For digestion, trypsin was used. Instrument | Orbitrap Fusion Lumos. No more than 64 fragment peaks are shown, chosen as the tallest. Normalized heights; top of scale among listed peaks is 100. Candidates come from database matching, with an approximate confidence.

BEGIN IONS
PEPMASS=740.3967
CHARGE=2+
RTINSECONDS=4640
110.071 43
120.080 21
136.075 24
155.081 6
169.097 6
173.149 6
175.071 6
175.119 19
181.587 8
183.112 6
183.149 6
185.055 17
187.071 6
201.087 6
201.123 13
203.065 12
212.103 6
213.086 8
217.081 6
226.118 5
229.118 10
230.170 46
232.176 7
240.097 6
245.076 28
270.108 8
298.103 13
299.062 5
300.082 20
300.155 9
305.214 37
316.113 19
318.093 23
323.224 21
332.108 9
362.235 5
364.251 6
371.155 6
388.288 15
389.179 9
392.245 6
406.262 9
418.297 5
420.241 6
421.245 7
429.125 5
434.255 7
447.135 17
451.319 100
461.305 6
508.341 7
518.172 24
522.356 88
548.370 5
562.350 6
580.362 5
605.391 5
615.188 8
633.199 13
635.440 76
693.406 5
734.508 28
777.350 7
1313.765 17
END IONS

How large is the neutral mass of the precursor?
That works out to 1478.779 Da: (m/z − 1.00728) × 2.

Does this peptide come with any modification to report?
Affirmative: a TMTpro tag on K11.

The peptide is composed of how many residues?
A total of 11 residues.

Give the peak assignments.
451.319 -> y1 +K[TMTpro], 522.356 -> y2 +A, 635.440 -> y3 +L, 734.508 -> y4 +V, 203.065 -> b2 +DS, 318.093 -> b3 +D, 447.135 -> b4 +E, 518.172 -> b5 +A, 633.199 -> b6 +D, 185.055 -> b2-H2O, 300.082 -> b3-H2O, 429.125 -> b4-H2O, 615.188 -> b6-H2O, 175.071 -> a2, 187.071 -> int(AD), 201.087 -> int(EA), 201.123 -> int(DL-CO), 217.081 -> int(DE-CO), 229.118 -> int(DL), 245.076 -> int(DE), 298.103 -> int(DEA-H2O), 300.155 -> int(ADL), 316.113 -> int(DEA), 332.108 -> int(SDE), 305.214 -> cleaved tag

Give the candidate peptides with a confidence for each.
DSDEADLVLAK[TMTpro]
Confidence: 0.99
Not ruled out: none

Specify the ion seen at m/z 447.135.
It is b4 at m/z 447.135: the first 4 residues (DSDE), charge 1+.

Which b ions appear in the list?
b2, b3, b4, b5 and b6.

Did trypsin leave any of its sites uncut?
No, none.